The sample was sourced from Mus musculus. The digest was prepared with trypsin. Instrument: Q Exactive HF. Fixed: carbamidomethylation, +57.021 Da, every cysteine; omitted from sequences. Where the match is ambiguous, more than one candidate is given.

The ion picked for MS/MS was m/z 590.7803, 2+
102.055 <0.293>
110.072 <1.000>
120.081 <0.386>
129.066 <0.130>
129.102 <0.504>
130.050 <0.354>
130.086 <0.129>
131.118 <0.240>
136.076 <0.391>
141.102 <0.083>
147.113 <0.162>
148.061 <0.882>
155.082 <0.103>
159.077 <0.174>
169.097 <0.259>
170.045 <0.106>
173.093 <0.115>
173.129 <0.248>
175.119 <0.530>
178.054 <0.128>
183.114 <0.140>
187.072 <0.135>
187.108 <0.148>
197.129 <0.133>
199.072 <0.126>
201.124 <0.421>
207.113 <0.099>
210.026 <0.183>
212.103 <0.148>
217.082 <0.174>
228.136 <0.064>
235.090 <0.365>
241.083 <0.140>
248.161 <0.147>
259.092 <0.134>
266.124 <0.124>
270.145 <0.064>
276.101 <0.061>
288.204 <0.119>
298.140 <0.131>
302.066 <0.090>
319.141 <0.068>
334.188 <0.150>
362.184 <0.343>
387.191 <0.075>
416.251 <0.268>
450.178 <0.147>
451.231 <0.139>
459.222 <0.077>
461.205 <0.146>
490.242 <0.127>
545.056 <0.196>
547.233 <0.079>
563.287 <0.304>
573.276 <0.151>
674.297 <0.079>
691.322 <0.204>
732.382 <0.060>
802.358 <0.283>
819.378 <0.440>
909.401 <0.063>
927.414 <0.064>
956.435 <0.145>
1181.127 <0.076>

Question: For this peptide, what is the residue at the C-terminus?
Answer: Arginine, symbol R.

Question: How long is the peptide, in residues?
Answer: Peptide length = 9 residues.

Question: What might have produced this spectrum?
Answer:
#1 [Gln->pyro-Glu]-QIHQQLCDR - very strong

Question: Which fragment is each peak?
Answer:
- imm H, 110.072
- y1, 175.119
- y6, 819.378
- b3, 362.184
- y6-NH3, 802.358
- y5, 691.322
- a3, 334.188
- y3, 450.178
- y7, 956.435
- a2, 197.129
- b4, 490.242
- b2-H2O, 207.113
- y5-NH3, 674.297

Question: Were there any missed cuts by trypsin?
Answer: The peptide contains none.